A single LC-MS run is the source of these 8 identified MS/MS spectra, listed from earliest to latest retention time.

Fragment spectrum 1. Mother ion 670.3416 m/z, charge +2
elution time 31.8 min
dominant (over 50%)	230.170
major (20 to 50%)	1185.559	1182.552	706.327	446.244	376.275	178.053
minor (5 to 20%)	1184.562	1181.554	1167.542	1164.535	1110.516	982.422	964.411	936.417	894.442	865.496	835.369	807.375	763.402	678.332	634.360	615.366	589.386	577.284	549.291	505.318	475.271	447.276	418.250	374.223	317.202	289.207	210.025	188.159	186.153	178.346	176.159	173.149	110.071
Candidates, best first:
1) (tmt)-SEMEEEK(tmt)	0.99
Share of listed intensity explained: 61%
Residues whose order the peaks leave open: none
Fragment ions: [(230.170, "cleaved tag"), (446.244, "b2"), (376.275, "y1"), (706.327, "b4"), (835.369, "b5"), (505.318, "y2"), (317.202, "b1"), (418.250, "a2"), (577.284, "b3"), (964.411, "b6"), (678.332, "a4"), (634.360, "y3"), (894.442, "y5"), (807.375, "a5"), (763.402, "y4"), (289.207, "a1"), (936.417, "a6"), (549.291, "a3")]

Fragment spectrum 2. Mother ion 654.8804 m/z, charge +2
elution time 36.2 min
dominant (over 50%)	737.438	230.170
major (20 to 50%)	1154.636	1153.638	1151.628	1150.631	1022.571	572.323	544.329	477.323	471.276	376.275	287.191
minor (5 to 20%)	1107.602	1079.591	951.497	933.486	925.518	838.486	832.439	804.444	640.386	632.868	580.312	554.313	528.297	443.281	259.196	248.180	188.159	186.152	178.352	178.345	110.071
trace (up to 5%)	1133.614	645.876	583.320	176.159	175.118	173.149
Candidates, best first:
1) (tmt)-GPSTPYTK(tmt)	0.99
Share of listed intensity explained: 68%
Residues whose order the peaks leave open: none
Fragment ions: [(230.170, "cleaved tag"), (737.438, "y4"), (572.323, "b4"), (544.329, "a4"), (376.275, "y1"), (287.191, "b1"), (477.323, "y2"), (471.276, "b3"), (1022.571, "y7"), (804.444, "a6"), (259.196, "a1"), (443.281, "a3"), (832.439, "b6"), (640.386, "y3"), (838.486, "y5"), (554.313, "b4-18"), (933.486, "b7"), (925.518, "y6"), (645.876, "precursor-18^2")]

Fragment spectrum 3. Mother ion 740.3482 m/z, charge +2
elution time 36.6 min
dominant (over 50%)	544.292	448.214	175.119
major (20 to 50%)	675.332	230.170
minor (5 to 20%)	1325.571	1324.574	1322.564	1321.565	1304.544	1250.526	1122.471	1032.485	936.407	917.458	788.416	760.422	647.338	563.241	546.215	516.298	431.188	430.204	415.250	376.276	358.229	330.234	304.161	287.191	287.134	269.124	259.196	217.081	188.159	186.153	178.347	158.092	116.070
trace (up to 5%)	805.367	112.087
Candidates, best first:
1) (tmt)-GAGEMLEDGSER	0.99
Share of listed intensity explained: 83%
Residues whose order the peaks leave open: G9-S10
Fragment ions: [(448.214, "y4"), (175.119, "y1"), (544.292, "b4"), (675.332, "b5"), (230.170, "cleaved tag"), (1032.485, "b8"), (516.298, "a4"), (788.416, "b6"), (287.191, "b1"), (647.338, "a5"), (563.241, "y5"), (158.092, "y1-17"), (936.407, "y8"), (330.234, "a2"), (917.458, "b7"), (415.250, "b3"), (287.134, "y2-17"), (358.229, "b2"), (431.188, "y4-17"), (430.204, "y4-18"), (760.422, "a6"), (1122.471, "y10"), (259.196, "a1"), (546.215, "y5-17"), (304.161, "y2"), (217.081, "int SE"), (805.367, "y7"), (112.087, "immonium R-17")]

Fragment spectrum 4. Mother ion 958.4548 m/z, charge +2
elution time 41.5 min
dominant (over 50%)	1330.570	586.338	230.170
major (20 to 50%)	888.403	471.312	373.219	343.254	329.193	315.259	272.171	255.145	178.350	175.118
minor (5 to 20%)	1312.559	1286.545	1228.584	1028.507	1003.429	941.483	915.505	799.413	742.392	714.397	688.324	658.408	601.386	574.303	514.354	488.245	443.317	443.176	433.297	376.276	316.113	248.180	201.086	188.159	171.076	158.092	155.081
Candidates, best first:
1) (tmt)-IQDPTEDAEAEDTPR	0.99
Share of listed intensity explained: 74%
Taxon: Homo sapiens
Residues whose order the peaks leave open: P4-E6, A8-E9, A10-E11
Fragment ions: [(230.170, "cleaved tag"), (586.338, "b3"), (1330.570, "y12"), (373.219, "y3"), (888.403, "y8"), (343.254, "b1"), (175.118, "y1"), (315.259, "a1"), (255.145, "y2-17"), (272.171, "y2"), (471.312, "b2"), (1028.507, "b7"), (443.176, "int DPTE"), (688.324, "y6"), (488.245, "y4"), (1312.559, "y12-18"), (158.092, "y1-17"), (1228.584, "b9"), (1003.429, "y9"), (316.113, "int EDA"), (443.317, "a2"), (201.086, "int AE")]

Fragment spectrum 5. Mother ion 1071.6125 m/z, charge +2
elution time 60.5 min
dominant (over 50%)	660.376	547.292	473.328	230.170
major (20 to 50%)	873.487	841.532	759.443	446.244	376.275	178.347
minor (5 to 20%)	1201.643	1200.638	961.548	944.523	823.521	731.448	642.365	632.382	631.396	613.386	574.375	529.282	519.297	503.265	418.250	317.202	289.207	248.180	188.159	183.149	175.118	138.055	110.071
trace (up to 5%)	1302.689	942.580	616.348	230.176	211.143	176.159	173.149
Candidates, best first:
1) (tmt)-SETLVNAQQTPLGTPK(tmt)	0.99
Share of listed intensity explained: 87%
Taxon: Mus musculus
Residues whose order the peaks leave open: P11-L12
Fragment ions: [(473.328, "y2"), (230.170, "cleaved tag"), (660.376, "b4"), (547.292, "b3"), (759.443, "b5"), (841.532, "y6"), (873.487, "b6"), (446.244, "b2"), (376.275, "y1"), (632.382, "a4"), (631.396, "y4"), (944.523, "b7"), (519.297, "a3"), (317.202, "b1"), (418.250, "a2"), (1201.643, "b9 iso1"), (731.448, "a5"), (642.365, "b4-18"), (574.375, "y3"), (1200.638, "b9"), (529.282, "b3-18"), (183.149, "int PL-28"), (289.207, "a1"), (823.521, "y6-18"), (613.386, "y4-18"), (211.143, "int PL"), (942.580, "y7")]

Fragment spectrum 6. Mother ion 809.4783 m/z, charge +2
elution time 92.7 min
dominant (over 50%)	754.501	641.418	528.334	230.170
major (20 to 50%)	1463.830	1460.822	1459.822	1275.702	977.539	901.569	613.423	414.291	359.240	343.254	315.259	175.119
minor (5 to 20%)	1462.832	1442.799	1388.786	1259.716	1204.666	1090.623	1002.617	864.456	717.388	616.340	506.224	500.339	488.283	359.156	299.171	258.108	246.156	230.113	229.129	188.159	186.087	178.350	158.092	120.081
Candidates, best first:
1) (tmt)-LANILFTQELAR	0.99
Share of listed intensity explained: 81%
Taxon: Homo sapiens
Residues whose order the peaks leave open: none
Fragment ions: [(230.170, "cleaved tag"), (528.334, "b3"), (641.418, "b4"), (754.501, "b5"), (175.119, "y1"), (1275.702, "y11"), (343.254, "b1"), (315.259, "a1"), (977.539, "y8"), (414.291, "b2"), (901.569, "b6"), (359.240, "y3"), (613.423, "a4"), (1204.666, "y10"), (864.456, "y7"), (1090.623, "y9"), (299.171, "int ANI"), (120.081, "immonium F"), (717.388, "y6"), (230.113, "int TQ"), (359.156, "int TQE"), (229.129, "y2-17"), (1002.617, "b7"), (500.339, "a3"), (158.092, "y1-17"), (258.108, "int QE"), (186.087, "int AN"), (246.156, "y2"), (1259.716, "b9"), (506.224, "int FTQE"), (488.283, "y4"), (616.340, "y5")]

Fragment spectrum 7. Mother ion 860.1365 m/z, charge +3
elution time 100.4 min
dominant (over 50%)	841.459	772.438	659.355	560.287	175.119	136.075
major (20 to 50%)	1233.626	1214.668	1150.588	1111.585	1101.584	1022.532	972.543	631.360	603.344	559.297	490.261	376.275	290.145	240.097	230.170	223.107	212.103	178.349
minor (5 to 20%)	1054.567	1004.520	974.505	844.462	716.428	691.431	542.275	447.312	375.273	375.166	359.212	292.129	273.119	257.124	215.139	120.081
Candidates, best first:
1) (tmt)-ENSVLSYQTILEQQILSIDR	0.99
Share of listed intensity explained: 74%
Taxon: Homo sapiens
Residues whose order the peaks leave open: N2-S3, S6-Y7, T9-I10, S17-I18
Fragment ions: [(659.355, "b4"), (136.075, "immonium Y"), (772.438, "b5"), (175.119, "y1"), (560.287, "b3"), (841.459, "b6-18"), (490.261, "y4"), (230.170, "cleaved tag"), (1214.668, "y10"), (1101.584, "y9"), (603.344, "y5"), (631.360, "a4"), (972.543, "y8"), (1022.532, "b7"), (1233.626, "b9-18"), (290.145, "y2"), (1150.588, "b8"), (716.428, "y6"), (1004.520, "b7-18"), (273.119, "y2-17"), (359.212, "b1"), (292.129, "int YQ"), (542.275, "b3-18"), (257.124, "int QQ"), (215.139, "int TI")]

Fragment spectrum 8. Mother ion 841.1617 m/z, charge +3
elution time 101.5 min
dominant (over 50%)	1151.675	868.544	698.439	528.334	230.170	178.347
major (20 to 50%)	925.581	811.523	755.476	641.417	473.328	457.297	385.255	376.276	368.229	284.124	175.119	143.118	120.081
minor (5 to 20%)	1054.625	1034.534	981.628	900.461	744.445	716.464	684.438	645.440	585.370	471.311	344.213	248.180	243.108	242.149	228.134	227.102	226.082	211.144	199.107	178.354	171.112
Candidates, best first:
1) (tmt)-NLAIGIGIQNFPEGLAVSLPLR	0.99
Share of listed intensity explained: 77%
Residues whose order the peaks leave open: Q9-F11, G14-L15, S18-L19, P20-L21
Fragment ions: [(698.439, "b5"), (868.544, "b7"), (1151.675, "y11"), (528.334, "b3"), (230.170, "cleaved tag"), (641.417, "b4"), (120.081, "immonium F"), (457.297, "b2"), (811.523, "b6"), (925.581, "y9"), (284.124, "int PEG"), (368.229, "y3-17"), (385.255, "y3"), (755.476, "y7"), (175.119, "y1"), (143.118, "int IG-28"), (344.213, "b1"), (585.370, "y5"), (227.102, "int PE"), (684.438, "y6"), (199.107, "int PE-28"), (981.628, "b8"), (242.149, "int IQ"), (171.112, "int IG"), (228.134, "int GIG"), (1054.625, "y10"), (243.108, "int QN"), (211.144, "int LP")]

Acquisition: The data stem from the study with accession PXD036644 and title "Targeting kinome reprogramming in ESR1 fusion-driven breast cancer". Species listed for the study: Homo sapiens and Mus musculus. The study profiles proteome, phosphoproteome and enriched kinome of estrogen receptor-positive breast cancer patient-derived xenograft tumors, including ESR1 fusion-driven models, to find kinase reprogramming that could be targeted. Tumors were compared in multiplexed TMT experiments with deep fractionation and by targeted kinobead assays. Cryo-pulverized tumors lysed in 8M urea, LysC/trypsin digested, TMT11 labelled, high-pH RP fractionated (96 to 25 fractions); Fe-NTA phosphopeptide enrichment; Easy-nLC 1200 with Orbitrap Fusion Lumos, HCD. Experimental condition: material: patient-derived xenograft tumor; clinical group: ER-positive breast cancer; fraction: 04. Protease: trypsin. Fragmented by HCD.